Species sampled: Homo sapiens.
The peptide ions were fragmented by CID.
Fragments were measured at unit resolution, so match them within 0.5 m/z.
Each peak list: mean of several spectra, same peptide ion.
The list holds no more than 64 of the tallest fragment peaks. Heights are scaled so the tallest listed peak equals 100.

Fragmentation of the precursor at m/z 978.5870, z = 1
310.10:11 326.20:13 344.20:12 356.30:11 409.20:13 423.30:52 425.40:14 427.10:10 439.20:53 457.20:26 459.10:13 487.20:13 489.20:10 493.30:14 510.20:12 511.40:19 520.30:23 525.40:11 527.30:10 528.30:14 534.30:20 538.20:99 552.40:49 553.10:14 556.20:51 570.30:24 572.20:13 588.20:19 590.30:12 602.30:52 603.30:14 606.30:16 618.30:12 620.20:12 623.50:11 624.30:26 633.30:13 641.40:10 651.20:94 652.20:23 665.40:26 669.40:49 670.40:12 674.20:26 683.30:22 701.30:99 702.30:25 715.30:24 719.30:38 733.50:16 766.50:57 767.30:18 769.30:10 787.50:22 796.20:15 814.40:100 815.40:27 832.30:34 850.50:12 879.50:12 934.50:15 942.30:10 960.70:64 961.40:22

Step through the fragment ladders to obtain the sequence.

The precursor's neutral mass is 977.580 Da, given m/z 978.5870 and charge 1+.

The y-ion series, read from the C-terminus, with a start of 19.018 (water plus a proton):
y2 310.10: +291.08 = tentatively K/Q + Y, order unknown
y3 423.30: +113.20 = L/I
y4 552.40: +129.10 = E
y5 665.40: +113.00 = L/I
y6 766.50: +101.10 = T
y7 879.50: +113.00 = L/I
Spacing between the final y ion and MH+: 99.09 = V

b series, reading in from the N-terminus, initial value a proton (1.007):
b(n) 556.20: +555.19 = a gap that this step does not resolve
b(n) 669.40: +113.20 = L/I
b(n) 832.30: +162.90 = Y
Last b ion to whole peptide (MH+, less water): 128.28 = K/Q

This spectrum was matched to VLTLELYK, which has a computed mass of 977.580 Da. Caveat: nothing in these steps tells L from I or K from Q.

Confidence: almost certain, 99%
Peak identities: [(310.10, "y2"), (409.20, "b4-H2O"), (423.30, "y3"), (528.30, "a5"), (534.30, "y4-H2O"), (538.20, "b5-H2O"), (552.40, "y4"), (556.20, "b5"), (641.40, "a6"), (665.40, "y5"), (669.40, "b6"), (670.40, "b6 M+1"), (766.50, "y6"), (814.40, "b7-H2O"), (815.40, "b7-H2O M+1"), (832.30, "b7"), (879.50, "y7"), (960.70, "precursor-H2O")]